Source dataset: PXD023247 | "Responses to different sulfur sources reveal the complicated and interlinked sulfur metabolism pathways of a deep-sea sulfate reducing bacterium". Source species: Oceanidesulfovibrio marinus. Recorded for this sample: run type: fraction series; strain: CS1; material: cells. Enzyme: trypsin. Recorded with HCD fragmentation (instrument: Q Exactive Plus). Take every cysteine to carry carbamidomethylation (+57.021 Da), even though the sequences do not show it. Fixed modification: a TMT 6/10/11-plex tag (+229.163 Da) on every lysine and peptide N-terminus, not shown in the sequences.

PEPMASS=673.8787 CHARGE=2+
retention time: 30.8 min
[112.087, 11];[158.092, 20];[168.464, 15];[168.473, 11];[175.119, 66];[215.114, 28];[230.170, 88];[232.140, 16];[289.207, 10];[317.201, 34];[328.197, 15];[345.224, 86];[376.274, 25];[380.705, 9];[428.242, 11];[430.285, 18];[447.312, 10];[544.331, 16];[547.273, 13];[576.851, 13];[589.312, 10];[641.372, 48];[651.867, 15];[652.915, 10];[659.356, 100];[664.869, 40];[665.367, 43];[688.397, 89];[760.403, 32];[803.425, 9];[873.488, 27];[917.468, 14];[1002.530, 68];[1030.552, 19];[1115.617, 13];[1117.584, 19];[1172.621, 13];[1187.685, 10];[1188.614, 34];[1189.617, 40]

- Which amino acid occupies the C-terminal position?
  R = arginine.

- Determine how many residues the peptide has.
  The peptide has 10 residues.

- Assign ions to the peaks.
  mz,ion
175.119,y1+ +R
232.140,y2+ +G
345.224,y3+ +I
688.397,y6+ +TIE
803.425,y7+ +D
917.468,y8+ +N
1030.552,y9+ +L
317.201,b1+ +S
430.285,b2+ +L
544.331,b3+ +N
659.356,b4+ +D
760.403,b5+ +T
873.488,b6+ +I
1002.530,b7+ +E
1115.617,b8+ +I
158.092,y1-NH3+
215.114,y2-NH3+
328.197,y3-NH3+
289.207,a1+
664.869,parent-H2O++
665.367,parent-NH3++
112.087,imm R-NH3
230.170,cleaved tag

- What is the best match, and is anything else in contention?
  1) SLNDTIEIGR (prob. 99%)